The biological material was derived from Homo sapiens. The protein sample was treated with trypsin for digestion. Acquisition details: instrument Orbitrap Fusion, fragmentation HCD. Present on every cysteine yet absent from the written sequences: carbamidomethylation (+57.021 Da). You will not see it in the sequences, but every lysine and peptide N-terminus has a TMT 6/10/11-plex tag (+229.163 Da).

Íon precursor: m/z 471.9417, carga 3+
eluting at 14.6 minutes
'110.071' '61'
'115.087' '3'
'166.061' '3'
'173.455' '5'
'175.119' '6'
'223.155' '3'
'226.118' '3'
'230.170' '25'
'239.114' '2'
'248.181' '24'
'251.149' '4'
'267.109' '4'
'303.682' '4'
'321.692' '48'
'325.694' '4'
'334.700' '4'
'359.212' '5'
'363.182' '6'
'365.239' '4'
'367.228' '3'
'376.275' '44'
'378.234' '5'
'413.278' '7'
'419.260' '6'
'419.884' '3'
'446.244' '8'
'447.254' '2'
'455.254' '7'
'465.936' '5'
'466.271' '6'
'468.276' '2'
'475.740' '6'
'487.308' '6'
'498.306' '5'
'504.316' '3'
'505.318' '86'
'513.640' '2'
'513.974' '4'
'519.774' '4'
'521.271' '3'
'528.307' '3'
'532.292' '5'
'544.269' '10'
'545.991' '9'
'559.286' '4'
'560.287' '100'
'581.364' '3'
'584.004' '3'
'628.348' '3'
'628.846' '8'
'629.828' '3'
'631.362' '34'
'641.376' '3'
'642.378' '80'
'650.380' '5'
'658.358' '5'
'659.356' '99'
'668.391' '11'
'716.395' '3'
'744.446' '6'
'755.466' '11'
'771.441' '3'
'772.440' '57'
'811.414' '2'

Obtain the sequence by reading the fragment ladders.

Converting the precursor at m/z 471.9417 (3+) to neutral mass gives 1412.803 Da.

y fragments, read from the C-terminus, starting with one water and one proton (19.018):
y1 376.275: +357.257 = K(+229.16)
y2 505.318: +129.043 = E
y3 642.378: +137.060 = H
y4 755.466: +113.088 = L/I
From: last y ion; to: whole peptide (MH+); difference: 658.34 = residues left unassigned

Take a proton (1.007) as the start and read the b series from the N-terminus:
b1 359.212: +358.205 = E with the terminal +229.16
b2 446.244: +87.032 = S
b3 560.287: +114.043 = N
b4 659.356: +99.069 = V
b5 772.440: +113.084 = L/I
Whole peptide (MH+, less water) minus the last b ion: 623.36 = residues left unassigned

Assigned peptide ESNVLHEK, theoretical mass 1412.803 Da. The masses do not tell L from I, so that choice is not read from the ladders.

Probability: 99%
Annotated peaks: 560.29 [b3], 659.36 [b4], 505.32 [y2], 642.38 [y3], 110.07 [imm(H)], 772.44 [b5], 321.69 [y3²⁺], 376.28 [y1], 631.36 [a4], 230.17 [intact tag], 755.47 [y4], 446.24 [b2], 455.25 [b6²⁺], 744.45 [a5], 466.27 [precursor-NH3³⁺], 487.31 [y2-H2O], 378.23 [y4²⁺], 532.29 [a3], 359.21 [b1], 465.94 [precursor-H2O³⁺], 267.11 [HE internal], 519.77 [b7²⁺], 251.15 [LH internal], 223.16 [LH-CO internal], 528.31 [y7²⁺], 239.11 [HE-CO internal]